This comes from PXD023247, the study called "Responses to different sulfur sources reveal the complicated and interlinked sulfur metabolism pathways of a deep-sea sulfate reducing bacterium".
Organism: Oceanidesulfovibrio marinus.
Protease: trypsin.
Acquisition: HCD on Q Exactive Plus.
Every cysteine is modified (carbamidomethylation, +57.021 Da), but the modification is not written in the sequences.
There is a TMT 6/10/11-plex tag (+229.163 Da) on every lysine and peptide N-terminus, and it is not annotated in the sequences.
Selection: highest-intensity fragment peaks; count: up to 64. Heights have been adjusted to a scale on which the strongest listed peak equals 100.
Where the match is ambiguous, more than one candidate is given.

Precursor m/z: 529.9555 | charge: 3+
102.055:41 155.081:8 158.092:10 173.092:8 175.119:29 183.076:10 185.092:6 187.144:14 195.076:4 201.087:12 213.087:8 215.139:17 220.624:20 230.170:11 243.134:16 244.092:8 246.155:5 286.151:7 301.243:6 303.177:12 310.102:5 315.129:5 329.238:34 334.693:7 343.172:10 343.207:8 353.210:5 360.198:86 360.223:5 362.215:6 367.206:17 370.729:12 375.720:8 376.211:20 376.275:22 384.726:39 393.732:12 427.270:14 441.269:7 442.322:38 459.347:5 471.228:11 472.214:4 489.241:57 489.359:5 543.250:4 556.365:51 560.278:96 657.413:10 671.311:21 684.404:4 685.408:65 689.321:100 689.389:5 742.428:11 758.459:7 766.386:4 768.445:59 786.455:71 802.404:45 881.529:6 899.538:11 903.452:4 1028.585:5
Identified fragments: 102.055 [imm E] | 158.092 [y1-NH3] | 173.092 [internal EA-CO] | 175.119 [y1] | 183.076 [internal EA-H2O] | 187.144 [internal TL-CO] | 201.087 [internal EA] | 215.139 [internal TL] | 230.170 [intact tag] | 243.134 [internal LE] | 244.092 [internal NE] | 246.155 [y2] | 286.151 [y3-NH3] | 301.243 [a1] | 303.177 [y3] | 315.129 [internal AEGG] | 329.238 [b1] | 343.172 [y4-NH3] | 360.198 [y4] | 442.322 [b2] | 471.228 [y5-H2O] | 472.214 [y5-NH3] | 489.241 [y5] | 543.250 [y6-NH3] | 556.365 [b3] | 560.278 [y6] | 657.413 [a4] | 671.311 [y7-H2O] | 685.408 [b4] | 689.321 [y7] | 758.459 [a5] | 768.445 [b5-H2O] | 786.455 [b5] | 802.404 [y8] | 881.529 [b6-H2O] | 899.538 [b6] | 903.452 [y9] | 1028.585 [b7]
Match: VINETLEAEGGAR 99%
Calculated monoisotopic mass: 1586.8467 Da
Explained intensity: 79%
Bonds covered: 12 of 12
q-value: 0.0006
Protein: (Fe-S)-binding protein (DQK91_09065, A0A6P1ZGE9)
Observed mass: 1586.845 Da
Residues the ladder does not order: none